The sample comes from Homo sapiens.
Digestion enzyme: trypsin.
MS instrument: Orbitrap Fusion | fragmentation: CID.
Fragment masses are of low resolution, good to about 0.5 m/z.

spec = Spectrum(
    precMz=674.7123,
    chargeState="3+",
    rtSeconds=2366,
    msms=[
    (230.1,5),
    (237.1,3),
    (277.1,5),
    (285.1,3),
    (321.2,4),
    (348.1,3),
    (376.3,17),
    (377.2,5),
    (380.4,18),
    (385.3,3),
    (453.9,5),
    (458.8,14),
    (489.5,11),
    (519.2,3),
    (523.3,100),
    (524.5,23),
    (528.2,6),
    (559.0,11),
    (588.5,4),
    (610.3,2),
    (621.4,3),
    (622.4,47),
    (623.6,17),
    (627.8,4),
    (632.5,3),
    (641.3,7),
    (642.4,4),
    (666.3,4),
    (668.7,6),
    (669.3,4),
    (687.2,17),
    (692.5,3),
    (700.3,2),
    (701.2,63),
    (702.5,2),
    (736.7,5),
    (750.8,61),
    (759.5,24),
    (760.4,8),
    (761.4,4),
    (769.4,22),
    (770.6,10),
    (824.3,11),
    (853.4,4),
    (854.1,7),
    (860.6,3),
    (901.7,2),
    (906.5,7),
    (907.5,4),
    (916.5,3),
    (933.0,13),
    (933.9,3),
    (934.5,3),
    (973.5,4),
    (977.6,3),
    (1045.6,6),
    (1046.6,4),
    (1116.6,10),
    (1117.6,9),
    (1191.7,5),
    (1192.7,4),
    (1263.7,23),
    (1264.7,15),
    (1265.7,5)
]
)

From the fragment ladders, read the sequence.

Neutral mass 2021.115 Da (precursor m/z 674.7123, 3+).

Beginning at water plus a proton (19.018), read the y ions from the C-terminus:
y1 376.3: +357.3 = K(+229.16)
y2 523.3: +147.0 = F
y3 622.4: +99.1 = V
y4 759.5: +137.1 = H
y5 906.5: +147.0 = F
y6 977.6: +71.1 = A
Subtract the last y ion from the whole peptide (MH+): 1044.5 = an unresolved gap

b ladder (N-terminus first), start = proton (1.007):
b? 528.2: +527.2 = an unresolved gap
b? 641.3: +113.1 = L/I
b? 769.4: +128.1 = Q
b? 916.5: +147.1 = F
b? 1045.6: +129.1 = E
b? 1116.6: +71.0 = A
b? 1263.7: +147.1 = F

Result: <527.2>LQFEAFHVFK[+229.1629], incomplete where a mass is shown. Leu and Ile weigh the same, so both are written L.

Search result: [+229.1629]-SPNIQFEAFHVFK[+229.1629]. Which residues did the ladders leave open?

[+229.1629]-SPN weighs 527.291, for the gap of 527.2.
Calculated mass 2021.114 Da; observed 2021.115 Da.

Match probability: 99%
Matched peaks:
y1	376.3
y1 isotope	377.2
y4 2+	380.4
y5 2+	453.9
b6 2+	458.8
y6 2+	489.5
y2	523.3
y2 isotope	524.5
b3	528.2
b8 2+	559.0
y3	622.4
y3 isotope	623.6
b4	641.3
b10 2+	701.2
b11 2+	750.8
y4	759.5
y4 isotope	760.4
b5	769.4
b5 isotope	770.6
b12 2+	824.3
y12 2+	853.4
y5	906.5
y5 isotope	907.5
b6	916.5
y6	977.6
b7	1045.6
b7 isotope	1046.6
b8	1116.6
b8 isotope	1117.6
b9	1263.7
b9 isotope	1264.7